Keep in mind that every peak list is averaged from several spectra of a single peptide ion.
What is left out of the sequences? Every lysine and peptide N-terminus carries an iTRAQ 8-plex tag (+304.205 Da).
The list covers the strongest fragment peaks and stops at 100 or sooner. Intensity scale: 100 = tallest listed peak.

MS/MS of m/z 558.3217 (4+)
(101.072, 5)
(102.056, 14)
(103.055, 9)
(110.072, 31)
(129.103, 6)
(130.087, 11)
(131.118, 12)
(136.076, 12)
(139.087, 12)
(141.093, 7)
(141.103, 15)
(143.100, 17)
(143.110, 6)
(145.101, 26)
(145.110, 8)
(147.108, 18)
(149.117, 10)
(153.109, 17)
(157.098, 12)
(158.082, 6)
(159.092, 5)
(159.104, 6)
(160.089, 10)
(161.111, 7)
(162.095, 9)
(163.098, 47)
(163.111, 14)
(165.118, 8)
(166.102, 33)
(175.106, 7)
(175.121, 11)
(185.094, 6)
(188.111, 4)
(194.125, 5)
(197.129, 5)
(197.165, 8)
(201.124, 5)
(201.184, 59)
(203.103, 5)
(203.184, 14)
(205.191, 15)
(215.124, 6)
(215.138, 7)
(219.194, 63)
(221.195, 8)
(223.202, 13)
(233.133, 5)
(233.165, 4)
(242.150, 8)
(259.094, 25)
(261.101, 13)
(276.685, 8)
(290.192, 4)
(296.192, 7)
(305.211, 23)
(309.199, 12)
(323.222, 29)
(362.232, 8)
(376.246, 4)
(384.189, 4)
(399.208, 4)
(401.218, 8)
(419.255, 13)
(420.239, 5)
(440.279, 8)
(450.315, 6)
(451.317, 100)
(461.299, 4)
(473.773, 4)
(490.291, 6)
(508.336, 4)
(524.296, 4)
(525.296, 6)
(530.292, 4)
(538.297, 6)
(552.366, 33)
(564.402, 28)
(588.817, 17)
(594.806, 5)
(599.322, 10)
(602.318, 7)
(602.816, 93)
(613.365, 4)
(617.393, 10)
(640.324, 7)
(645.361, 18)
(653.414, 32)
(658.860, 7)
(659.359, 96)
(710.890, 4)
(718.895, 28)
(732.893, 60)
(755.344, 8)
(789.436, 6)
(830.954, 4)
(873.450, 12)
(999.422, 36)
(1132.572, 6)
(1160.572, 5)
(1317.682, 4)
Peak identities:
y1 +K	451.317
y2 +T	552.366
y2^2	276.685
y3 +T	653.414
b1 +N	419.255
b2 +A	490.291
b6^2	473.773
b7^2 +E	538.297
b8^2 +E	602.816
b9^2 +L	659.359
b10^2 +F	732.893
b11^2 +I	789.436
b12-18^2	830.954
imm(E)	102.056
intact tag	305.211
ID: NASVNREELFITTK (0.99)
Elemental formula: C84[13C]14H164N26[15N]2O30; Calculated mass: 2229.2579 Da; Share of listed intensity explained: 33%; Cleavages seen: 10 of 13; Source protein: Methylglyoxal reductase DkgA (dkgA, Q46857); Location: 63-76; Residues whose order the peaks leave open: S3-R6

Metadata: organism=Escherichia coli. Ions fragmented via HCD.